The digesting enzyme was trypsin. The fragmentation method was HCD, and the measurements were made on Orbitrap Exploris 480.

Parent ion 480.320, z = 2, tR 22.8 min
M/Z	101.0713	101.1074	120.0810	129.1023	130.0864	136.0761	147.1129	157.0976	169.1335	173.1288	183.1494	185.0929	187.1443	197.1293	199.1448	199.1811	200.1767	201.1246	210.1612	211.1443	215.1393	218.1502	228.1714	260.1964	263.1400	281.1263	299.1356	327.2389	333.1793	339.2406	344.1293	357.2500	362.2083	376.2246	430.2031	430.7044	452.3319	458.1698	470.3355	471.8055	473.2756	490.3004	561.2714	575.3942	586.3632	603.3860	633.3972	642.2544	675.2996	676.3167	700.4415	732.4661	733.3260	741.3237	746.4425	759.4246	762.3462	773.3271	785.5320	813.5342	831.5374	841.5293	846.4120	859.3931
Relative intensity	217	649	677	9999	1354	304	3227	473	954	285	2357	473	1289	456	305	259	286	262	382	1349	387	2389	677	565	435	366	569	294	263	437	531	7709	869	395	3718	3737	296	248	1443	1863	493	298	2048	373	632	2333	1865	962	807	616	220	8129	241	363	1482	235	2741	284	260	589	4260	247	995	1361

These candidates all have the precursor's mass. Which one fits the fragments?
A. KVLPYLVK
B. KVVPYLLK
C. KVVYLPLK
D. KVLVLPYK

C
How many b and y ions match? 5 for A, 9 for B, 13 for C and 5 for D.

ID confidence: 99%
Fragment matches: 101.1074 is a1, 129.1023 is y1-18, 130.0864 is y1-17, 136.0761 is Imm-Y, 147.1129 is y1, 199.1448 is internal VV, 200.1767 is a2, 210.1612 is b2-18, 211.1443 is b2-17, 228.1714 is b2, 260.1964 is y2, 263.1400 is internal VY, 327.2389 is b3, 339.2406 is y3-18, 357.2500 is y3, 362.2083 is internal VVY, 376.2246 is internal VYL, 470.3355 is y4, 471.8055 is prec-17^2, 473.2756 is b4-17, 490.3004 is b4, 575.3942 is a5, 586.3632 is b5-17, 603.3860 is b5, 633.3972 is y5, 700.4415 is b6, 732.4661 is y6, 785.5320 is a7, 813.5342 is b7, 831.5374 is y7